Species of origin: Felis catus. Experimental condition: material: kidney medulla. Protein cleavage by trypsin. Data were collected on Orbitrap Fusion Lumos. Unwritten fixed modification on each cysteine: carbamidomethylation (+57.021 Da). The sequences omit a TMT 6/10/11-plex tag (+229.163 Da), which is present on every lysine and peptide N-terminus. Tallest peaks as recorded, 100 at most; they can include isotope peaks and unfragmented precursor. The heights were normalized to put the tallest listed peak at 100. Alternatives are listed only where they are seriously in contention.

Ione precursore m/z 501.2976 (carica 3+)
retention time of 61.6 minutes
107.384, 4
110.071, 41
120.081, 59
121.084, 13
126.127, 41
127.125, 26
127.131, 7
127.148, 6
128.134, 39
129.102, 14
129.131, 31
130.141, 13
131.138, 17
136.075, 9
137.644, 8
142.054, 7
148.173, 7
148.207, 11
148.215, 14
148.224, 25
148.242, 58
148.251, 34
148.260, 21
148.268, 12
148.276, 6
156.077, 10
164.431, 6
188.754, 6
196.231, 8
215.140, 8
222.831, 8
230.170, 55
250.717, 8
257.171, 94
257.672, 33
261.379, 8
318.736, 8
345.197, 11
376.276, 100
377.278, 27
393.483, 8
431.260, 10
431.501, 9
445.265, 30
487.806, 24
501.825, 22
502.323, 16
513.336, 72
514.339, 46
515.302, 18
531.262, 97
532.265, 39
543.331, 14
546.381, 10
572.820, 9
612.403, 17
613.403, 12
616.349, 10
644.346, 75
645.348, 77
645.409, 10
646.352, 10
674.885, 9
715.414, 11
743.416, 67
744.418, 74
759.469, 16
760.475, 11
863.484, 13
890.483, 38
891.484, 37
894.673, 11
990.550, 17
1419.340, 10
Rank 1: EGDIVFVHK - very high
Chemical formula: C64[13C]8H114N14[15N]2O18; Calculated mass: 1500.8706 Da; Share of listed intensity explained: 61%; Bonds covered: 6 of 8; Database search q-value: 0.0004; Order not shown by the fragments: E1-D3
Fragment annotation: 376.276 y1 | 513.336 y2 | 257.171 y2^2+ | 612.403 y3 | 759.469 y4 | 531.262 b3 | 644.346 b4 | 743.416 b5 | 890.483 b6 | 616.349 a4 | 715.414 a5 | 110.071 imm H | 120.081 imm F | 230.170 tag ion | 126.127 reporter ion | 127.125 reporter ion | 127.131 reporter ion | 128.134 reporter ion | 129.131 reporter ion | 130.141 reporter ion | 131.138 reporter ion | 121.084 imm F 13C | 257.672 y2^2+ 13C | 377.278 y1 13C | 514.339 y2 13C | 532.265 b3 13C | 613.403 y3 13C | 760.475 y4 13C | 891.484 b6 13C